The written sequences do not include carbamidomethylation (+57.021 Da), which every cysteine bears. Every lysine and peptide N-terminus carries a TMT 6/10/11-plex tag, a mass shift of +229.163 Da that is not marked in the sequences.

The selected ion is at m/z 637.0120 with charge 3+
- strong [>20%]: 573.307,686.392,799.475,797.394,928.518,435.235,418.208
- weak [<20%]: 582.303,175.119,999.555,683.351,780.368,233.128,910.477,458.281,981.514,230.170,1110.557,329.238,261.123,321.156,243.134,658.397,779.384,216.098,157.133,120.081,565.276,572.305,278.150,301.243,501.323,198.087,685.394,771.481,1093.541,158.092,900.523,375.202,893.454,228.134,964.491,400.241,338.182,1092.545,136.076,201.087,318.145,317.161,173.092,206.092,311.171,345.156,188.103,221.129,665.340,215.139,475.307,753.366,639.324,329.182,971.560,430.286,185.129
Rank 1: VEDIIEAINTFPYR
Confidence in the match: 0.99
Monoisotopic mass: 1908.0196 Da | Intensity explained: 94% | Backbone bonds with an ion: 13 of 13 | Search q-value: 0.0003 | Taxon: Homo sapiens | Measured neutral mass: 1908.014 Da | Residues the ladder does not order: none
Assigned peaks: {"imm(F)": 120.081, "imm(Y)": 136.076, "internal-AI-CO": 157.133, "y1-NH3+": 158.092, "internal-EA-CO": 173.092, "y1+": 175.119, "internal-AI": 185.129, "internal-NT-CO": 188.103, "internal-NT-H2O": 198.087, "internal-EA": 201.087, "internal-IE-CO": 215.139, "internal-NT": 216.098, "internal-IN": 228.134, "whole tag": 230.170, "internal-PY-CO": 233.128, "internal-IE": 243.134, "internal-PY": 261.123, "a1+": 301.243, "internal-INT-H2O": 311.171, "y2-NH3+": 321.156, "internal-INT": 329.182, "b1+": 329.238, "y2+": 338.182, "y3-NH3+": 418.208, "a2+": 430.286, "y3+": 435.235, "b2+": 458.281, "y4-NH3+": 565.276, "b3+": 573.307, "y4+": 582.303, "a4+": 658.397, "y5-H2O+": 665.340, "y5+": 683.351, "b4+": 686.392, "a5+": 771.481, "y6-H2O+": 779.384, "y6-NH3+": 780.368, "y6+": 797.394, "b5+": 799.475, "y7-NH3+": 893.454, "a6+": 900.523, "y7+": 910.477, "b6+": 928.518, "y8-NH3+": 964.491, "a7+": 971.560, "y8+": 981.514, "b7+": 999.555, "y9-H2O+": 1092.545, "y9-H2O+ M+1": 1093.541, "y9+": 1110.557}

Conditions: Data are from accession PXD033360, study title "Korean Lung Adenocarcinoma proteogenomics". Sample origin: Homo sapiens. Sample details: material: lung tissue; clinical group: never-smoker lung adenocarcinoma without EGFR or ALK alteration; extract: tryptic peptides, high-pH reversed-phase fraction, global proteome; fraction: 18. The proteins were cleaved with trypsin. Peptides were fragmented with HCD and the spectra were recorded on Q Exactive.